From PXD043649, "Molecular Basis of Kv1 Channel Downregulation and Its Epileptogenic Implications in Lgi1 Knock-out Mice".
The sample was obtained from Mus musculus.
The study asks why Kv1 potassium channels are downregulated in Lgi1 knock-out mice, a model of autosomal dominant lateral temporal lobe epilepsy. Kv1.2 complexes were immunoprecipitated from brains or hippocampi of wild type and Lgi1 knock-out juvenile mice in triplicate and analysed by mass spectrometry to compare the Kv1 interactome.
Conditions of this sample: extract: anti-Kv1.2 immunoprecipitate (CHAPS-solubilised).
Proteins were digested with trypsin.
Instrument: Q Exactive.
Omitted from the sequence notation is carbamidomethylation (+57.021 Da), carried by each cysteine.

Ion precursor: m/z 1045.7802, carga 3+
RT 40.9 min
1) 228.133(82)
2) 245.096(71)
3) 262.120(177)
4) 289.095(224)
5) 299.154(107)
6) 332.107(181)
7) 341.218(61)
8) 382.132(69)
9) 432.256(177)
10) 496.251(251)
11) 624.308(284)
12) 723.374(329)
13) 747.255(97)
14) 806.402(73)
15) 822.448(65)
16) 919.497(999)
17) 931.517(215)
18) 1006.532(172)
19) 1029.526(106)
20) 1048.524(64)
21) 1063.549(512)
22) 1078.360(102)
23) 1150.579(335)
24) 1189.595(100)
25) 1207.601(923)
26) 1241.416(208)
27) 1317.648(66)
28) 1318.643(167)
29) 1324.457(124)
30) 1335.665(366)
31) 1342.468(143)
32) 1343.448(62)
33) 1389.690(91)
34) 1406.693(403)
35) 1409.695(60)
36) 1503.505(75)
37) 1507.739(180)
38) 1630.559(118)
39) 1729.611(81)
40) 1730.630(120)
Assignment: SDEYN(+0.98)SHDEYTCQVAQGSGSPVVQSFSR
Estimated probability: 0.90
Close rivals: none in contention
Formula: C130H191N37O52S
Backbone bonds with an ion: 16 of 27
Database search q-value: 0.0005
Precursor neutral mass: 3134.319 Da
Fragment ions: 496.251 = y4+, 624.308 = y5+, 723.374 = y6+, 822.448 = y7+, 919.497 = y8+, 1006.532 = y9+, 1063.549 = y10+, 1150.579 = y11+, 1207.601 = y12+, 1335.665 = y13+, 1406.693 = y14+, 332.107 = b3+, 1078.360 = b9+, 1241.416 = b10+, 1342.468 = b11+, 1630.559 = b13+, 1729.611 = b14+, 1189.595 = y12-H2O+, 1317.648 = y13-H2O+, 1318.643 = y13-NH3+, 1324.457 = b11-H2O+, 228.133 = QV internal, 289.095 = CQ internal, 382.132 = HDE internal